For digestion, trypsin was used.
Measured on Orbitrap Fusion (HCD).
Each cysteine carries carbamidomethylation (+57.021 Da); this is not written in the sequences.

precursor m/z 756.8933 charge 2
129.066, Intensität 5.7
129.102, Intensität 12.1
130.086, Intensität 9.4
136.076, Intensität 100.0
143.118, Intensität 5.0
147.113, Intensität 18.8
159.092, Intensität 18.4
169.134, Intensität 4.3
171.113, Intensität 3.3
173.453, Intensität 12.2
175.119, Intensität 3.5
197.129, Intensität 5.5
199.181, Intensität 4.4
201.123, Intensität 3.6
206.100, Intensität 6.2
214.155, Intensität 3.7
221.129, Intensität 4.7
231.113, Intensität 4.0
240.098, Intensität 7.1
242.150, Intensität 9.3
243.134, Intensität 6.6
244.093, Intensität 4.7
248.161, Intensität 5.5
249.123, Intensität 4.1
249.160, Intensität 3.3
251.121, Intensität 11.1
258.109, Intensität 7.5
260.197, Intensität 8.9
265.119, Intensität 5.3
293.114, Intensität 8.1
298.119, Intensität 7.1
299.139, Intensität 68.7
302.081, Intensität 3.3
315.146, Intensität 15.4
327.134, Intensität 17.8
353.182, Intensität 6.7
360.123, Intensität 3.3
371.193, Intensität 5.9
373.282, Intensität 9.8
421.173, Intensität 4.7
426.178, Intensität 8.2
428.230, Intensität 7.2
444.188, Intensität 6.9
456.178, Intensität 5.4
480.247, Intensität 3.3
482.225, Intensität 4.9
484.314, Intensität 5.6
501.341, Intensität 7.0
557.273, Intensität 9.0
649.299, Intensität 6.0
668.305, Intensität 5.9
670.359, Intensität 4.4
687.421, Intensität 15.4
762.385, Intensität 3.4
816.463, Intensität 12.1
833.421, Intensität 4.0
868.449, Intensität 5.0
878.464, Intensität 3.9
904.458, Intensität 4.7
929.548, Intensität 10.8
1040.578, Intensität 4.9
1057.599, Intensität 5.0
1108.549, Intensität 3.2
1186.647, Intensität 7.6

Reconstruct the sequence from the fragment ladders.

The precursor m/z of 756.8933 at charge 2+ translates to a neutral mass of 1511.772 Da.

We read the y series from the C-terminus, starting from water plus a proton (19.018):
y1 147.113: +128.095 = K
y2 260.197: +113.084 = L/I
y3 373.282: +113.085 = L/I
y4 501.341: +128.059 = Q
y5 687.421: +186.080 = W
y6 816.463: +129.042 = E
y7 929.548: +113.085 = L/I
y8 1057.599: +128.051 = Q
y9 1186.647: +129.048 = E
Going from the last y ion to the whole peptide (MH+): 326.13 = maybe Y + Y

b ladder from the N-terminus, baseline proton = 1.007:
b2 327.134: +326.127 = maybe Y + Y
b3 456.178: +129.044 = E

Partial sequence: <326.127>EQLEWQLLK. L = Leu or Ile.

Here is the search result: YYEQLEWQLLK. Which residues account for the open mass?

326.127 Da is YY, whose residues add up to 326.127.
Peptide mass: 1511.766 Da (calculated).

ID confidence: 0.99
Marked peaks:
* 147.113 = y1 +K
* 260.197 = y2 +L
* 373.282 = y3 +L
* 501.341 = y4 +Q
* 687.421 = y5 +W
* 816.463 = y6 +E
* 929.548 = y7 +L
* 1057.599 = y8 +Q
* 1186.647 = y9 +E
* 327.134 = b2 +YY
* 456.178 = b3 +E
* 129.102 = y1-18
* 130.086 = y1-17
* 484.314 = y4-17
* 1040.578 = y8-17
* 299.139 = a2
* 214.155 = internal QL-28
* 240.098 = internal EQ-18
* 242.150 = internal QL
* 243.134 = internal LE
* 258.109 = internal EQ
* 265.119 = internal YE-28
* 293.114 = internal YE
* 315.146 = internal WQ
* 353.182 = internal EQL-18
* 371.193 = internal EQL
* 421.173 = internal YEQ
* 426.178 = internal EWQ-18
* 428.230 = internal WQL
* 444.188 = internal EWQ
* 557.273 = internal QLEW
* 136.076 = imm. Y
* 159.092 = imm. W
Likely also present: GYWGFAALGAGGEMK (2+), giving y7 649.299, y8 762.385, y9 833.421, y10 904.458, y12 1108.549